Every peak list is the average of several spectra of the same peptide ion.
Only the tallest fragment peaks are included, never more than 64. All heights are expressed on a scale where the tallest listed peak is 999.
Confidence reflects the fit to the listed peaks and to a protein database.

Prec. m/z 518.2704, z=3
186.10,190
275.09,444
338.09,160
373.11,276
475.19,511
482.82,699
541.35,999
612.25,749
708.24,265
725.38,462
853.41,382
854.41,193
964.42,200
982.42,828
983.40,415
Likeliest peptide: DSGIVVEQLHAEAGK
Conf.: confident
PTMs: none
Monoisotopic mass: 1551.7893 Da
Intensity explained: 98%
Bonds covered: 8 of 14
Order taken from the database: D1-I4, A11-E12, A13-K15
Assigned peaks: y(2)-H2O (186.10); y(3) (275.09); b(4) (373.11); y(5) (475.19); y(9)-H2O 2+ (482.82); y(10) 2+ (541.35); y(6) (612.25); y(7)-NH3 (708.24); y(7) (725.38); y(8) (853.41); y(8) 13C (854.41); y(9)-H2O (964.42); y(9) (982.42); y(9) 13C (983.40)

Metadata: The analysed material came from Zea mays. Frag. method: HCD. Expect fragment mass errors of up to 0.5 m/z.